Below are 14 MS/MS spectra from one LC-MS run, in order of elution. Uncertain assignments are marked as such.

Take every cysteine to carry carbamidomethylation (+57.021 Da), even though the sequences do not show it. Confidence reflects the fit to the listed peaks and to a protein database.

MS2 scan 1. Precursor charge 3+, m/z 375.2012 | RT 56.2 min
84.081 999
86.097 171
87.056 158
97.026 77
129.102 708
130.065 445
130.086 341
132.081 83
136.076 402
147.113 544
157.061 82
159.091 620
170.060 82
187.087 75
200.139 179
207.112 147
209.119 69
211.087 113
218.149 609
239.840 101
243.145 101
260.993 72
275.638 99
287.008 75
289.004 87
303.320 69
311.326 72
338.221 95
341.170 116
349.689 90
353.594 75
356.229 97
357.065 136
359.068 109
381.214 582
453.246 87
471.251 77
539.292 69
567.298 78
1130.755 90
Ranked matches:
  KNLNSWYAK [99%]
Molecular formula: C52H78N14O14
Bonds covered: 5 of 8
Measured neutral mass: 1122.582 Da
Annotation:
Imm-K-NH3 84.081
Imm-L/I 86.097
Imm-N 87.056
y1-H2O 129.102
y1-NH3 130.086
Imm-Y 136.076
y1 147.113
Imm-W 159.091
y2-H2O 200.139
y2 218.149
b2 243.145
y4-NH3++ 275.638
b3-H2O 338.221
b3 356.229
y3 381.214
b4-NH3 453.246
b5-H2O 539.292

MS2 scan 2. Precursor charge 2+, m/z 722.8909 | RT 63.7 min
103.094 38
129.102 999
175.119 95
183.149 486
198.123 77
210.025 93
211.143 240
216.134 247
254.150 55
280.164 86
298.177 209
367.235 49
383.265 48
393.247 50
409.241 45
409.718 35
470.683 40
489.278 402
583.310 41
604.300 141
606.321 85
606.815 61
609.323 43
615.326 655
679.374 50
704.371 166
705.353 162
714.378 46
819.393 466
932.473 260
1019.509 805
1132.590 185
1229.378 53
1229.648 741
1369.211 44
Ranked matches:
  SKPLSLNTN[+0.9840]SNLR [98%]
Molecular formula: C60H105N19O22
Bonds covered: 10 of 12
Measured neutral mass: 1443.767 Da
Annotation:
y1 175.119
PL-CO internal 183.149
b2-H2O 198.123
PL internal 211.143
b2 216.134
PLS-H2O internal 280.164
PLS internal 298.177
b4-NH3 409.241
y4 489.278
y5 604.300
y11-H2O++ 606.321
y11-NH3++ 606.815
y11++ 615.326
y12++ 679.374
y6 705.353
p-NH3++ 714.378
y7 819.393
y8 932.473
y9 1019.509
y10 1132.590
y11 1229.648

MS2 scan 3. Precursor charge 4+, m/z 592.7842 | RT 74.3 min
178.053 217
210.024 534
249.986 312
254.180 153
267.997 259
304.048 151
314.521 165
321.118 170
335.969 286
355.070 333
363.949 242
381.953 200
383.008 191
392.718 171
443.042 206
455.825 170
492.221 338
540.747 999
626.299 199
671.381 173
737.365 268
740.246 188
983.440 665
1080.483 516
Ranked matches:
  GGPGSPVKGPGYYAPPMEGEHQR [60%]
Measured neutral mass: 2367.108 Da
Annotation:
y8++ 492.221
y9++ 540.747
y5 626.299
y8 983.440
y9 1080.483

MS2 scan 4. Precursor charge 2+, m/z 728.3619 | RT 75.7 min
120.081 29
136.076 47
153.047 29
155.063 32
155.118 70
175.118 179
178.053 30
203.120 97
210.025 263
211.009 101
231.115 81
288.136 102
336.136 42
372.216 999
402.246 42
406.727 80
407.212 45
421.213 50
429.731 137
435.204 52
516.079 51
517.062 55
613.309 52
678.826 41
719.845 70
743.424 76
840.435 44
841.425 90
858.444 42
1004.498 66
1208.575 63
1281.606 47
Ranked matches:
  VMGFYN[+0.9840]GRQGAVR [99%]
Molecular formula: C63H98N20O18S
Bonds covered: 8 of 12
Measured neutral mass: 1454.709 Da
Annotation:
Imm-F 120.081
Imm-Y 136.076
y1 175.118
a2 203.120
b2 231.115
b3 288.136
MGF internal 336.136
y7++ 372.216
y4 402.246
a4 407.212
y8-NH3++ 421.213
y8++ 429.731
b4 435.204
y11++ 613.309
y12++ 678.826
p-NH3++ 719.845
y7 743.424
y8-NH3 841.425
y8 858.444
y9-NH3 1004.498
y11-NH3 1208.575
b12 1281.606

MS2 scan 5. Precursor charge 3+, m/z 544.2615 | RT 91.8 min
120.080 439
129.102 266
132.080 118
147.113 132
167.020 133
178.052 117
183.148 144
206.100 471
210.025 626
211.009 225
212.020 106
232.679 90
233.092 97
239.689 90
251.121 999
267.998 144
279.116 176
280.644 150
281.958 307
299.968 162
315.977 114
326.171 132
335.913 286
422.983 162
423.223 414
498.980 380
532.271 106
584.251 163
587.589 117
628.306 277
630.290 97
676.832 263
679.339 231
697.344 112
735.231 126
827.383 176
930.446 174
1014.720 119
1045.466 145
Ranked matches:
  MFPPIN[+0.9840]HNFQQEK [85%]
  MFPPINHN[+0.9840]FQQEK [10%]
Molecular formula: C74H107N19O21S
Bonds covered: 7 of 12
Measured neutral mass: 1629.763 Da
Annotation, taking the likeliest candidate:
Imm-F 120.080
y1-H2O 129.102
y1 147.113
a2 251.121
b2 279.116
PIN[+0.9840] internal 326.171
PPIN[+0.9840] internal 423.223
y4 532.271
y10++ 628.306
y11++ 676.832
y5 679.339
y7 930.446
y8 1045.466

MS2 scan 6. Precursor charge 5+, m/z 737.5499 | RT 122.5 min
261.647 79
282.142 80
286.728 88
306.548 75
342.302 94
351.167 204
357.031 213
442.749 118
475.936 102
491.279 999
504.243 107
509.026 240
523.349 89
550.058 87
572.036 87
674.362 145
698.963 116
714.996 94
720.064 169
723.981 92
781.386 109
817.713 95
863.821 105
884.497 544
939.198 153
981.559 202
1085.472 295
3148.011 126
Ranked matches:
  GDNDQKDSANANAKHPCQFAPPSSYPPIEALWR as its M+2 isotope [60%]
Measured neutral mass: 3682.713 Da (M+2 peak)
Annotation:
y7++ 442.749
y8++ 491.279
y5 674.362
b20+++ 723.981
y7 884.497
y8 981.559
b20++ 1085.472

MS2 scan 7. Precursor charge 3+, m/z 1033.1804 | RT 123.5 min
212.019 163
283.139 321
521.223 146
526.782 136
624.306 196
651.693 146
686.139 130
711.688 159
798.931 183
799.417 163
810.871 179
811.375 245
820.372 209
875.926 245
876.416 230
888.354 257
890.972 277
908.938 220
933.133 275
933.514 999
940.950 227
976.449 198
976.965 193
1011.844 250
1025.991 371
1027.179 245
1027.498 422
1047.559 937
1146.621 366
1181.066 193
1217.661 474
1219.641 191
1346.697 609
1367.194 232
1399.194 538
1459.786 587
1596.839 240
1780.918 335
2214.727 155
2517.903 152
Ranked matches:
  N[+0.9840]GKPM[+15.9949]DTELLSNPSHLEAVNPVLQGYTR [85%]
Molecular formula: C133H213N37O46S
Bonds covered: 12 of 27
Measured neutral mass: 3096.519 Da
Annotation:
b3-H2O 283.139
y5 624.306
y14++ 798.931
b15-H2O++ 810.871
b15-NH3++ 811.375
b16++ 876.416
y16++ 890.972
y25+++ 933.133
y8 933.514
b17++ 940.950
b18++ 976.449
p-CH4SO+++ 1011.844
b19++ 1025.991
p-H2O+++ 1027.179
p-NH3+++ 1027.498
y9 1047.559
y10 1146.621
b22++ 1181.066
y11 1217.661
y22++ 1219.641
y12 1346.697
y25-CH4SO++ 1367.194
y25++ 1399.194
y13 1459.786
y14 1596.839
y16 1780.918

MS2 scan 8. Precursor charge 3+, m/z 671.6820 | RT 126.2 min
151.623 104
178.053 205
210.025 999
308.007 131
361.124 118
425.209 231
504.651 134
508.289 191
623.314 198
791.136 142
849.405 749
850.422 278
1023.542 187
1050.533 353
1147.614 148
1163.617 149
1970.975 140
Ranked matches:
  IAAERYAAGFLPEDYIGR as its M+1 isotope [60%]
Measured neutral mass: 2012.024 Da (M+1 peak)
Annotation:
y7++ 425.209
y4 508.289
y5 623.314
y7 849.405
b10 1050.533
b11 1163.617

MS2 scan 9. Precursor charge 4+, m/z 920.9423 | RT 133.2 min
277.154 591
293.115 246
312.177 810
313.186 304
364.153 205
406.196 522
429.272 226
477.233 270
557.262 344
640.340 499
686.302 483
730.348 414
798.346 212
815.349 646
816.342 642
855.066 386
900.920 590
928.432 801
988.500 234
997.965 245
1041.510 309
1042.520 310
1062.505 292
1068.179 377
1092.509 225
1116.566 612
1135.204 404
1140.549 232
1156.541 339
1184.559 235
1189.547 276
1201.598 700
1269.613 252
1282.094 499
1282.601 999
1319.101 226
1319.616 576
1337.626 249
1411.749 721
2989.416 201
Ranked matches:
  IYEAPSKQAQPVENESKFCAMLDLLEEMNHR as its M+3 isotope [55%]
  IYEAPSKQAQPVEN[+0.9840]ESKFCAMLDLLEEMNHR as its M+2 isotope [30%]
Measured neutral mass: 3679.740 Da (M+3 peak)
Annotation, taking the likeliest candidate:
b2 277.154
y2 312.177
PSK internal 313.186
b3 406.196
b4 477.233
y4 557.262
PSKQAQ internal 640.340
y5 686.302
y6 815.349
y7 928.432
b9 988.500
y8 1041.510
y8 isotope 1042.520
b10 1116.566
y9 1156.541
y10 1269.613

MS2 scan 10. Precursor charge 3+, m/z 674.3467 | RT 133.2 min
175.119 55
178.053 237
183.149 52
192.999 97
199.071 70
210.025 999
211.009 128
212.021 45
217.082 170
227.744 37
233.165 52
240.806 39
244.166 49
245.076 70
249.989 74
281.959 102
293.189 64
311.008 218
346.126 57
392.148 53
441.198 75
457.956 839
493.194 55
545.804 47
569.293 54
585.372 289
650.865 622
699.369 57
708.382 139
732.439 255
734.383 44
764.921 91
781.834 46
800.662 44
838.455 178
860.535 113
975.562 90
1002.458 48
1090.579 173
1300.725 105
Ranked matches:
  TN[+0.9840]EFIDPIDDKFPLSIR [98%]
Molecular formula: C92H141N21O30
Bonds covered: 11 of 16
Measured neutral mass: 2020.018 Da
Annotation:
y1 175.119
b2-H2O 199.071
b2 217.082
N[+0.9840]E internal 245.076
y5++ 293.189
b3 346.126
N[+0.9840]EF internal 392.148
DPID internal 441.198
b4 493.194
y9++ 545.804
PIDDK internal 569.293
y5 585.372
y11++ 650.865
y12-H2O++ 699.369
y12++ 708.382
y6 732.439
y13++ 764.921
y14++ 838.455
y7 860.535
y8 975.562
y9 1090.579
y11 1300.725

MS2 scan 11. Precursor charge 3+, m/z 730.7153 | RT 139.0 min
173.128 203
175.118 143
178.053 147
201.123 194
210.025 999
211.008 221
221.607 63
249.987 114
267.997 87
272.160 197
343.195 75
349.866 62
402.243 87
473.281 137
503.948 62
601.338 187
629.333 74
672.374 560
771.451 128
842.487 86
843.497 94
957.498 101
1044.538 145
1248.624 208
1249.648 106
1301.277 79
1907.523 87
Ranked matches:
  SIAAWSGGLVGFSDAVAQAVQR [99%]
Molecular formula: C97H152N28O30
Bonds covered: 13 of 21
Measured neutral mass: 2189.124 Da
Annotation:
a2 173.128
y1 175.118
b2 201.123
b3 272.160
b4 343.195
y3 402.243
y4 473.281
y5 601.338
y6 672.374
y7 771.451
y8 842.487
y9 957.498
y10 1044.538
y12 1248.624

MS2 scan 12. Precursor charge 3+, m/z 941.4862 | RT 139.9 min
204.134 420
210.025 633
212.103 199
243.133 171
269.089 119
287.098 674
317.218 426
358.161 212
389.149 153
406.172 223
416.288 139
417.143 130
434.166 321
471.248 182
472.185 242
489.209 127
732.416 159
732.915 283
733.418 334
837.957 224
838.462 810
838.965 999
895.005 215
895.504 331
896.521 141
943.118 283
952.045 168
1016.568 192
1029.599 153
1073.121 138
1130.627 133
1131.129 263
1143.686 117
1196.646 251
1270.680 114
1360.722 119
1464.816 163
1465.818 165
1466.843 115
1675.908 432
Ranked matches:
  N[+0.9840]GNFMDLELLPNPSHLEAVNSLVLGK [65%]
  NGN[+0.9840]FMDLELLPNPSHLEAVNSLVLGK [20%]
Measured neutral mass: 2821.437 Da
Annotation, taking the likeliest candidate:
y2 204.134
b3-H2O 269.089
b3 287.098
y3 317.218
DLE internal 358.161
a4 406.172
y4 416.288
b4-NH3 417.143
b4 434.166
DLEL internal 471.248
y14++ 732.416
y16++ 837.957
y10 1029.599

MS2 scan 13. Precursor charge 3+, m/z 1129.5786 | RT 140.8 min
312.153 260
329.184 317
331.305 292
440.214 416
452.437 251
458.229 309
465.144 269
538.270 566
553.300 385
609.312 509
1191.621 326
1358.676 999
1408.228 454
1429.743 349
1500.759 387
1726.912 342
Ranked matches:
  ELSQLVGCEIDSSQILLAHTPMQLLAPMYK as its M+1 isotope [90%]
Molecular formula: C149H245N37O46S3
Bonds covered: 9 of 29
Measured neutral mass: 3385.714 Da (M+1 peak)
Annotation:
b3-H2O 312.153
LSQ internal 329.184
b4-H2O 440.214
b4 458.229
y4 538.270
b5-H2O 553.300
y5 609.312
y10 1191.621
y24++ 1358.676
y25++ 1408.228
y12 1429.743
y13 1500.759
y15 1726.912

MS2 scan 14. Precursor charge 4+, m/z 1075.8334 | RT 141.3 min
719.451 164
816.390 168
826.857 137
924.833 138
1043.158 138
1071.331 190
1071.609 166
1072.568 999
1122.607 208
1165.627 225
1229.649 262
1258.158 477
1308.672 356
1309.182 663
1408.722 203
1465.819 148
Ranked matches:
  STM[+15.9949]TPNAILAGPVVLSITGQSVPVVLNPYFVPDDTWGIRR as its M+3 isotope [55%]
Measured neutral mass: 4299.304 Da (M+3 peak)
Annotation:
y18++ 1072.568
y20++ 1165.627
y21++ 1229.649
y22++ 1258.158
y23++ 1308.672
y23++ isotope 1309.182
y25++ 1408.722

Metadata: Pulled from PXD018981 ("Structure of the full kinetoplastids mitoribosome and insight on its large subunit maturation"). Species listed for the study: Leishmania tarentolae and Trypanosoma cruzi cruzi. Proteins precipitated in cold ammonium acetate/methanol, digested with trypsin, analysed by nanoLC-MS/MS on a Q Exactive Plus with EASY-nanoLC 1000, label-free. Cleaved with trypsin.